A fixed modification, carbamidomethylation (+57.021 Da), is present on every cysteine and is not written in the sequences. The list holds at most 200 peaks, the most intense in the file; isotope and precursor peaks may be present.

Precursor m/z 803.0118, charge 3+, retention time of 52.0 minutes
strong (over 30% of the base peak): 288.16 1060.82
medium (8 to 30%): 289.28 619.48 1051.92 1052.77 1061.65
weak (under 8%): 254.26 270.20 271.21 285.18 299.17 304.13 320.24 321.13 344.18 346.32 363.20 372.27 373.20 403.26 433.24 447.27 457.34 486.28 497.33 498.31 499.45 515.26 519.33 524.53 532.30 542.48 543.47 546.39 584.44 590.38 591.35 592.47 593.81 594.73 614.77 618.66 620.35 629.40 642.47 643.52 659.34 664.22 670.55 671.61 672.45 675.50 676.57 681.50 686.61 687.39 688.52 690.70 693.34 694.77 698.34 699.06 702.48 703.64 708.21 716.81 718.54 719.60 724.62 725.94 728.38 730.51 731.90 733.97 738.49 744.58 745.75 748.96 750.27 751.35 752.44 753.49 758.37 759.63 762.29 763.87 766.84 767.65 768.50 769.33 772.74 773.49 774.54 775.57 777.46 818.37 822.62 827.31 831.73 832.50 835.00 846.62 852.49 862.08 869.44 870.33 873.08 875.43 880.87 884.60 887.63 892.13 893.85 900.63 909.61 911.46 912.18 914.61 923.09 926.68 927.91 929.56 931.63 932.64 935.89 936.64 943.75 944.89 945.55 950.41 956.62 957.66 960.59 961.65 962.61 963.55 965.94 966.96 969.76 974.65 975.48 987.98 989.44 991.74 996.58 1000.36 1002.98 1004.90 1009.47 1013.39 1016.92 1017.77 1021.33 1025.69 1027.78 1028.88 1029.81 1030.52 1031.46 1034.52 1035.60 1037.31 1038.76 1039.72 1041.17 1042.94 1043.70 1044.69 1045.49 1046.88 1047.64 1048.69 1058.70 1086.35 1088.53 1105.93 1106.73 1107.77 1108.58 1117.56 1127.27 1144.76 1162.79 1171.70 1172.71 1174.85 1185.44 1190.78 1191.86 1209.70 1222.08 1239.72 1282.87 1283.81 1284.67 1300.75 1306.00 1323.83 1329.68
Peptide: GDFAKANNNDNTFNQVSEDLR + a calcium ion in place of two protons (+37.947 Da) (site open) (confidence 0.90)
Fragment ions:
288.16: y2
320.24: b3
403.26: y3
590.38: b6
619.48: y5
620.35: y5 isotope
718.54: y6
719.60: y6 isotope
846.62: y7
960.59: y8
961.65: y8 isotope
1060.82: b19 2+

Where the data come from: Organism(s): Ovis aries. The protease here was trypsin. The mass spectrometer used for acquisition was LTQ Orbitrap Velos. Fragment tolerance: 0.5 m/z.